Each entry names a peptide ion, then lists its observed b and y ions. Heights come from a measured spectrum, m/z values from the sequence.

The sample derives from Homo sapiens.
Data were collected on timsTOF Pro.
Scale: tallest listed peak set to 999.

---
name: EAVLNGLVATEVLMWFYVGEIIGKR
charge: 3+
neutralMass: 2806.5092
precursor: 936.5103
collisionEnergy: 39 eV
MZ: [201.087, 300.155, 360.235, 386.737, 413.239, 527.282, 584.304, 591.338, 697.388, 772.468, 806.439, 871.536, 1006.537, 1034.599, 1056.072, 1112.614, 1141.124, 1181.668, 1198.146, 1254.688, 1304.222, 1309.736, 1367.747, 1498.787]
i: [818, 348, 272, 984, 424, 620, 969, 802, 363, 409, 484, 757, 711, 303, 802, 333, 999, 166, 636, 394, 333, 666, 136, 863]
assignment: ["b2", "b3", "y3", "y7(2+)", "b4", "b5", "b6", "y10(2+)", "b7", "y7", "y13(2+)", "y8", "y17(2+)", "y9", "y18(2+)", "y19(2+)", "y20(2+)", "y10", "y21(2+)", "y22(2+)", "y23(2+)", "b13", "y11", "y12"]

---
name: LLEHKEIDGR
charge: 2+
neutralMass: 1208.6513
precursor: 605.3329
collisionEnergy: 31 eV
MZ: [493.277, 589.294, 717.389, 750.414, 854.448, 863.499, 978.525, 983.490]
i: [313, 999, 722, 108, 289, 795, 457, 445]
assignment: ["b4", "y5", "y6", "b6", "y7", "b7", "b8", "y8"]

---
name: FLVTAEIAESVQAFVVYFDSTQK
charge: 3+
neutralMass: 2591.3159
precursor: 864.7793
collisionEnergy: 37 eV
MZ: [261.160, 275.171, 360.228, 376.219, 444.709, 461.276, 463.251, 532.313, 543.777, 578.278, 617.311, 661.356, 716.859, 725.346, 774.440, 845.477, 888.410, 909.949, 966.491, 974.519, 987.478, 1061.551, 1086.547, 1160.620, 1233.615, 1288.678, 1304.652, 1359.715, 1432.711, 1506.784, 1618.811]
i: [880, 760, 554, 554, 467, 424, 663, 576, 608, 369, 532, 358, 554, 847, 869, 98, 652, 293, 619, 119, 999, 109, 803, 369, 500, 576, 380, 760, 413, 326, 261]
assignment: ["b2", "y2", "b3", "y3", "y7(2+)", "b4", "y4", "b5", "y9(2+)", "y5", "y10(2+)", "b6", "y12(2+)", "y6", "b7", "b8", "y7", "y16(2+)", "y17(2+)", "b9", "y8", "b10", "y9", "b11", "y10", "b12", "y11", "b13", "y12", "b14", "y14"]

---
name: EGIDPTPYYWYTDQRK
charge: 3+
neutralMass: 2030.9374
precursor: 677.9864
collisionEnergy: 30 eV
MZ: [415.182, 498.749, 546.299, 647.347, 661.812, 710.336, 710.338, 760.862, 809.388, 810.410, 866.902, 951.955, 996.490, 1222.542]
i: [342, 876, 356, 424, 123, 246, 890, 931, 999, 342, 972, 835, 260, 150]
assignment: ["b4", "y7(2+)", "y4", "y5", "y9(2+)", "b7", "y10(2+)", "y11(2+)", "y12(2+)", "y6", "y13(2+)", "y15(2+)", "y7", "b10"]

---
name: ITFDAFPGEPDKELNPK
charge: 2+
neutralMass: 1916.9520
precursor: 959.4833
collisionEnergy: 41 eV
MZ: [471.293, 477.234, 548.271, 600.335, 695.340, 728.430, 940.510, 1069.552, 1223.627, 1441.732, 1447.674, 1674.801]
i: [193, 350, 999, 824, 368, 158, 841, 981, 981, 193, 719, 719]
assignment: ["y4", "b4", "b5", "y5", "b6", "y6", "y8", "y9", "y11", "y13", "b13", "b15"]

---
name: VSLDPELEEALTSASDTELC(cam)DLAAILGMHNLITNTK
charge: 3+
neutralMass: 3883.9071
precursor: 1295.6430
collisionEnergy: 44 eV
MZ: [1114.574, 1196.604, 1241.667, 1251.122, 1294.638, 1297.652, 1384.684, 1401.704, 1437.223]
i: [647, 721, 185, 611, 999, 999, 814, 462, 389]
assignment: ["y20(2+)", "b11", "y11", "y23(2+)", "y24(2+)", "b12", "b13", "y26(2+)", "y27(2+)"]

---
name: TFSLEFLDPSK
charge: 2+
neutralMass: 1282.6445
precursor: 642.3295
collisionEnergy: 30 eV
MZ: [234.145, 249.123, 331.198, 336.155, 446.225, 449.239, 559.309, 578.282, 706.377, 725.350, 835.420, 948.504, 953.461, 1035.536, 1182.604]
i: [658, 999, 905, 881, 564, 482, 611, 435, 811, 129, 106, 259, 576, 917, 118]
assignment: ["y2", "b2", "y3", "b3", "y4", "b4", "y5", "b5", "y6", "b6", "y7", "y8", "b8", "y9", "y10"]

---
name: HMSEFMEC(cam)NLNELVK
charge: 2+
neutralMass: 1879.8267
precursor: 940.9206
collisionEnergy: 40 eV
MZ: [269.107, 356.139, 485.181, 488.308, 602.351, 632.250, 715.435, 763.290, 829.478, 892.333, 989.508, 1052.363, 1118.551, 1166.406, 1249.592, 1279.490, 1393.533, 1396.660, 1612.734, 1635.660]
i: [552, 500, 513, 999, 131, 526, 302, 670, 473, 250, 657, 605, 237, 473, 697, 118, 118, 592, 315, 394]
assignment: ["b2", "b3", "b4", "y4", "y5", "b5", "y6", "b6", "y7", "b7", "y8", "b8", "y9", "b9", "y10", "b10", "b11", "y11", "y13", "b13"]